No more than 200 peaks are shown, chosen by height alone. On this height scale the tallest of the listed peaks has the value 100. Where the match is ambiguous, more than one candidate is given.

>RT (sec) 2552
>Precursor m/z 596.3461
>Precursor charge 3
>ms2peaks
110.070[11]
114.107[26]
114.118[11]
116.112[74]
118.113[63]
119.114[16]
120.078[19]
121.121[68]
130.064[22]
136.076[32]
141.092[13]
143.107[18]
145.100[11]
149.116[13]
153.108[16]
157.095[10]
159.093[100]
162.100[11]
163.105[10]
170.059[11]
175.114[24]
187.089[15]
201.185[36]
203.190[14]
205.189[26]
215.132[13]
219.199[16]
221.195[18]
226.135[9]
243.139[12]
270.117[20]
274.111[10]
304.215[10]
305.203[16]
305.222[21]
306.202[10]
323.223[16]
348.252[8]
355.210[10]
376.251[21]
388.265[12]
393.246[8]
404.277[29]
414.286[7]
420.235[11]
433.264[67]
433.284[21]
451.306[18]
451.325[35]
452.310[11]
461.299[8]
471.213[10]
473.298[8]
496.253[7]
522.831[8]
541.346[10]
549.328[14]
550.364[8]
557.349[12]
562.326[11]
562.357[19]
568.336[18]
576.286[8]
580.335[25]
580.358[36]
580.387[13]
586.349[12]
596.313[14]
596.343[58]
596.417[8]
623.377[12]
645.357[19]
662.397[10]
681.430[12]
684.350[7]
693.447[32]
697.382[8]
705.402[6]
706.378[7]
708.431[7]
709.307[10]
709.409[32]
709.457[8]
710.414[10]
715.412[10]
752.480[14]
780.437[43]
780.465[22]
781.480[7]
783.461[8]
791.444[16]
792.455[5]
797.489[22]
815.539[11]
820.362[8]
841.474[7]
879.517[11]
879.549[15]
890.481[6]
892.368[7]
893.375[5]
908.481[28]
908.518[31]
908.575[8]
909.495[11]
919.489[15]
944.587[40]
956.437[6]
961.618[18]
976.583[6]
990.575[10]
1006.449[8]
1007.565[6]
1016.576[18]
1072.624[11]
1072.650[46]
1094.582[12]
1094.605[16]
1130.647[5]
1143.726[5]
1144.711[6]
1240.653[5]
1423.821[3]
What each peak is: y1+ +K(+304.21) = 451.325, y2+ +E = 580.358, y3+ +L = 693.447, y4+ +W = 879.517, b1+ +(+304.21)-Q = 433.264, b3+ +YL = 709.409, b4+ +A = 780.465, b5+ +Q = 908.518, b6+ +W = 1094.605, y2-H2O+ = 562.357, y5-NH3+ = 990.575, a2+ = 568.336, a3+ = 681.430, Imm-Y = 136.076, Imm-W = 159.093, tag reporter = 114.107, tag reporter = 114.118, tag reporter = 116.112, tag reporter = 118.113, tag reporter = 119.114, tag reporter = 121.121, b3+ M+1 = 710.414
Peptide: (+304.21)-QYLAQWLEK(+304.21) (0.99)
PTMs: an iTRAQ 8-plex tag on the N-terminus and an iTRAQ 8-plex tag on K9
Backbone bonds with an ion: 7 of 8
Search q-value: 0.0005
Protein match: Signal transducer and activator of transcription (STAT1, A0ABI7ZKF4)
Residues: 167-175
Measured neutral mass: 1786.016 Da
Order not shown by the fragments: Y2-L3

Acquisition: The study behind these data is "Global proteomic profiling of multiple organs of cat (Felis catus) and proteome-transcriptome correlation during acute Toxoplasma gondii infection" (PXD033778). In terms of species, the sample is from Felis catus. Protease: trypsin. Instrument for these spectra: TripleTOF 5600.